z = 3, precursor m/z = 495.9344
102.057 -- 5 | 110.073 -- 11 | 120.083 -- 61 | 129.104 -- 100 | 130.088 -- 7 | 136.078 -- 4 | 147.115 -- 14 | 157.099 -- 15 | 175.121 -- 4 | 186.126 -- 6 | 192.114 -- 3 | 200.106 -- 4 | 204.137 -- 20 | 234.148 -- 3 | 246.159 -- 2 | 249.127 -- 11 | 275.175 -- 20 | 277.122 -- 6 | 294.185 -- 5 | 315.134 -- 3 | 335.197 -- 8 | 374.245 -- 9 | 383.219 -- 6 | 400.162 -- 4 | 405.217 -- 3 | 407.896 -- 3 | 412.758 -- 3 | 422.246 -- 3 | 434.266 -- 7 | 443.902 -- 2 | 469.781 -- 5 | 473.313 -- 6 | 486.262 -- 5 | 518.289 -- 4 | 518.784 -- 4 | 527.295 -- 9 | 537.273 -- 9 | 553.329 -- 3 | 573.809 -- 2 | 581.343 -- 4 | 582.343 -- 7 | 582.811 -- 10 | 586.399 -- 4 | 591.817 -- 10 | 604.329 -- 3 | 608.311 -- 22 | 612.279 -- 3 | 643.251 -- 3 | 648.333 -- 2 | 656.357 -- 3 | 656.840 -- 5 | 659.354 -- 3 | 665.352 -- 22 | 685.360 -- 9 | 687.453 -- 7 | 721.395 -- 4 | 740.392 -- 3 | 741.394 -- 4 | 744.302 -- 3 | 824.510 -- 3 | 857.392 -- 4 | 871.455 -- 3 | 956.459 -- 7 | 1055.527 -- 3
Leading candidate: GVFEDNHTIVVAGK [99%]
Mods: none
Molecular formula: C66H104N18O21
Share of listed intensity explained: 69%
Bonds covered: 12 of 13
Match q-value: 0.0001
Neutral mass: 1484.781 Da
Order not shown by the fragments: G1-V2
Peak annotations: 147.115 (y1), 204.137 (y2), 275.175 (y3), 374.245 (y4), 473.313 (y5), 586.399 (y6), 687.453 (y7), 824.510 (y8), 412.758 (y8^2), 469.781 (y9^2), 527.295 (y10^2), 591.817 (y11^2), 665.352 (y12^2), 443.902 (y12^3), 157.099 (b2), 130.088 (y1-NH3), 186.126 (y2-H2O), 518.289 (y10-H2O^2), 518.784 (y10-NH3^2), 582.811 (y11-H2O^2), 656.840 (y12-NH3^2), 129.104 (a2), 249.127 (internal-FE-CO), 277.122 (internal-FE), 102.057 (imm E), 110.073 (imm H), 120.083 (imm F)

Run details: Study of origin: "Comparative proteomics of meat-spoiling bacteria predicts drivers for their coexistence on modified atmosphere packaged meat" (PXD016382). Conditions of this sample: material: bacterial cells; medium: meat simulation medium; time: exponential growth phase. The digesting enzyme was trypsin. Instrument = Q Exactive HF-X; fragmentation = HCD.